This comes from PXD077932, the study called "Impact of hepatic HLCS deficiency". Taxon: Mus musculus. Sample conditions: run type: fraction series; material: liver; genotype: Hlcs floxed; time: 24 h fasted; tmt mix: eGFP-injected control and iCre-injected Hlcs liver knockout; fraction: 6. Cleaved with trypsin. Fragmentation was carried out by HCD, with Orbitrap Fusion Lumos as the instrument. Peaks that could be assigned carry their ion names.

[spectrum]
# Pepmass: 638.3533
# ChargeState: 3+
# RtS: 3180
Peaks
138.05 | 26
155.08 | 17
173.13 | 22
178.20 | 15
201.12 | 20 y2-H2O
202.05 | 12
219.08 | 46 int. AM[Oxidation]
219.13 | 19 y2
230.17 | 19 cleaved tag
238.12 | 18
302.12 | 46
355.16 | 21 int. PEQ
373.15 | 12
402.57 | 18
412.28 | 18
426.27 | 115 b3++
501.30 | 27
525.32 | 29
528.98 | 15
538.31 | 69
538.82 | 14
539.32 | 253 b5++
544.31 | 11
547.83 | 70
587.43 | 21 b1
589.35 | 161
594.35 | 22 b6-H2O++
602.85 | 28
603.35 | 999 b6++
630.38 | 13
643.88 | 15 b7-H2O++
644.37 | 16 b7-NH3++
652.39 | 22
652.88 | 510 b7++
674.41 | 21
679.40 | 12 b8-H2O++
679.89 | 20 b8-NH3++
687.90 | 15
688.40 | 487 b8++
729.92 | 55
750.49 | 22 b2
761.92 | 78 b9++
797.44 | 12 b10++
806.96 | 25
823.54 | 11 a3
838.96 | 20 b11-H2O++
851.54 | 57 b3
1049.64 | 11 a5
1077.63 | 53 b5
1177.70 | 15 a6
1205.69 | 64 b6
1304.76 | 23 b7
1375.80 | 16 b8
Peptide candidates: {"[TMT6plex]-K[TMT6plex]YTPEQVAM[Oxidation]ATVT": 0.99}
Precursor error: -0.0 ppm
Intensity explained: 79%
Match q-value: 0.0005
From protein: Fructose-bisphosphate aldolase B (Aldob, Q91Y97)
Location: 243-255
Protein's organism: Mus musculus
Observed mass: 1912.038 Da
Cleavage: one end was not made by the enzyme
Stretches of unproven order: P4-E5, V12-T13